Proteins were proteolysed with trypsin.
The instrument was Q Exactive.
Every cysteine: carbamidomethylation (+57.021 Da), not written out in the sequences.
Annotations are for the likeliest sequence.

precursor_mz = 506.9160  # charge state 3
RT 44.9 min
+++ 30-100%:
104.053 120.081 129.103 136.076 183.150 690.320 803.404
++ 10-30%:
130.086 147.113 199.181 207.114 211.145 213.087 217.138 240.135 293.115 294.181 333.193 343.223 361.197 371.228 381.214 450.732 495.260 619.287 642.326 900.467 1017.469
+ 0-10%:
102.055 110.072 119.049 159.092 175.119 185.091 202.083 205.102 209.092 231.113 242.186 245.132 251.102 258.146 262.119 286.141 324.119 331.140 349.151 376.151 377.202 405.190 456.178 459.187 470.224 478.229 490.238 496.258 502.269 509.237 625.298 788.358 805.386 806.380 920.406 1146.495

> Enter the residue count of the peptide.
Peptide length = 12 residues.

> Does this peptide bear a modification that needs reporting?
The answer is no.

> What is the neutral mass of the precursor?
With 1.00728 as the proton mass, (m/z − 1.00728) × 3 = 1517.726 Da.

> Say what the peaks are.
147.11 is y1 +K, 294.18 is y2 +F, 381.21 is y3 +S, 495.26 is y4 +N, 642.33 is y5 +F, 805.39 is y6 +Y, 920.41 is y7 +D, 1017.47 is y8 +P, 509.24 is y8^2, 1146.50 is y9 +E, 245.13 is b2 +ML, 502.27 is b4 +KE, 129.10 is y1-H2O, 130.09 is y1-NH3, 478.23 is y4-NH3, 625.30 is y5-NH3, 788.36 is y6-NH3, 217.14 is a2, 185.09 is internal-PD-CO, 202.08 is internal-NS, 213.09 is internal-PD, 240.14 is internal-KE-H2O, 242.19 is internal-LK, 258.15 is internal-KE, 262.12 is internal-FN, 331.14 is internal-FNS-H2O, 349.15 is internal-FNS, 371.23 is internal-LKE, 376.15 is internal-PDY, 470.22 is internal-KEPD, 102.06 is imm E, 104.05 is imm M, 120.08 is imm F, 136.08 is imm Y

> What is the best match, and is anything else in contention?
MLKEPDYFNSFK (confident)